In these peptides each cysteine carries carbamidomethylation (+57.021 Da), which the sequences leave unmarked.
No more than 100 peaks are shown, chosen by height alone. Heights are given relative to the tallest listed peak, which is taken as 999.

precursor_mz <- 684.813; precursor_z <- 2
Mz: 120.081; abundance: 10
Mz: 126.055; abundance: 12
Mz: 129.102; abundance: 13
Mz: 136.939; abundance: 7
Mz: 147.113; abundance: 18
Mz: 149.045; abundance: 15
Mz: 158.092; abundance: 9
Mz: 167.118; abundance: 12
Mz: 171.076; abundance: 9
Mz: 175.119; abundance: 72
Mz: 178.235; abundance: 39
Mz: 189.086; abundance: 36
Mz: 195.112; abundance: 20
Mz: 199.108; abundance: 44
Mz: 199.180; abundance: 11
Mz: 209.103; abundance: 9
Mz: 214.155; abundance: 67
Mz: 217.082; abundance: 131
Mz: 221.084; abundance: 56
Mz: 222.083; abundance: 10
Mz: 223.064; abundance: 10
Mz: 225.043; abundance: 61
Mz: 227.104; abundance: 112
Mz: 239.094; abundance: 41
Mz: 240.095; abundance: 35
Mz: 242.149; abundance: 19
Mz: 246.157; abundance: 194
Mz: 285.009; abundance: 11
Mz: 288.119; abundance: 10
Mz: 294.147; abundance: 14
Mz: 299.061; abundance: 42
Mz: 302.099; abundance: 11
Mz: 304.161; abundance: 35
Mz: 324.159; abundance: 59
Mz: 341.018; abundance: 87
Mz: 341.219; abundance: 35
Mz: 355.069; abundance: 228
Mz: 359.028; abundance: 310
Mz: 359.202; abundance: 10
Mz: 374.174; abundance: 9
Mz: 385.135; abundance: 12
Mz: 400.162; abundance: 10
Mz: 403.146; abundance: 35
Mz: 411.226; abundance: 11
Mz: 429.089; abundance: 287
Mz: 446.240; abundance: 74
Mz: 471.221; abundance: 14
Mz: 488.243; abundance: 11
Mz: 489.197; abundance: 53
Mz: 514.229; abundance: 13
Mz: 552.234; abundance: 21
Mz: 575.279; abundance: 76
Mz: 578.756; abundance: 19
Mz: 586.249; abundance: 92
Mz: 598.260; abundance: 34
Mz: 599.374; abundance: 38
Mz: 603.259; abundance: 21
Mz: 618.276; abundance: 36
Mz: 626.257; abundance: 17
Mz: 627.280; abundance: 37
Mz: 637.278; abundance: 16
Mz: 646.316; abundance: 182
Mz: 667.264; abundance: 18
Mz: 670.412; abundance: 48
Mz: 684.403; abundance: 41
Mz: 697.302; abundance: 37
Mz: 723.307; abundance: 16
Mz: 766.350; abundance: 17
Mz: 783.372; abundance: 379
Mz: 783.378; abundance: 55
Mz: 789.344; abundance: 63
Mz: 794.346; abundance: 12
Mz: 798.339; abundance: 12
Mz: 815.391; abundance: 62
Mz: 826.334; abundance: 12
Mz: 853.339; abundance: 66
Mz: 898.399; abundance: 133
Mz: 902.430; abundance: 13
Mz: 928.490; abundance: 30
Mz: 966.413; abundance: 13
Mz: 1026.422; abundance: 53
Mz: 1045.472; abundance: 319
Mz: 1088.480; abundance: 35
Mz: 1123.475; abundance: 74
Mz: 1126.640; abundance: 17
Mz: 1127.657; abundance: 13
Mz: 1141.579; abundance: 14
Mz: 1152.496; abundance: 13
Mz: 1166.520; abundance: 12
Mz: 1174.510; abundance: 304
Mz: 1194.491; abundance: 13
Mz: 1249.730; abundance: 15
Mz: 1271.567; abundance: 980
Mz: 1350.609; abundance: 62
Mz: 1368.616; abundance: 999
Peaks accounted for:
120.081 → F immonium
158.092 → y1-17
167.118 → a2
175.119 → y1
195.112 → b2
199.108 → internal PE-28
209.103 → internal HA
227.104 → internal PE
246.157 → y2
324.159 → b3
374.174 → internal PEF
400.162 → internal FDH
446.240 → y4
471.221 → b4
489.197 → internal PEFD
514.229 → y9-18^2
575.279 → y5
578.756 → y10-18^2
586.249 → b5
626.257 → internal PEFDH
627.280 → y11-18^2
646.316 → y6
723.307 → b6
766.350 → y7-17
783.372 → y7
794.346 → b7
898.399 → y8
1045.472 → y9
1123.475 → b10
1174.510 → y10
1194.491 → b11
1271.567 → y11
1368.616 → precursor
Hits:
* PPEFDHAEAEAR: 99%
Modified residues: none; Elemental formula: C59H85N17O21; Share of listed intensity explained: 63%; Bond coverage: 10 of 11; Neutral mass: 1367.611 Da; Specificity: one end was not made by the enzyme

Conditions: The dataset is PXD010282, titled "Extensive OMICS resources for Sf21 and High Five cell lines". Species listed for the study: Spodoptera frugiperda and Trichoplusia ni. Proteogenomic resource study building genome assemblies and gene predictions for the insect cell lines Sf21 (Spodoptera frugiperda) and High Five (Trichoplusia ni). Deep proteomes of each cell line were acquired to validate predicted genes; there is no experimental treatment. The sample: strain: High Five; material: cells; extract: tryptic peptides, high pH reversed-phase prefractionated; method: MaxQuant Andromeda peak list, HCD FTMS. The digest was prepared with trypsin. Note that fragments of known charge are reported as if singly charged.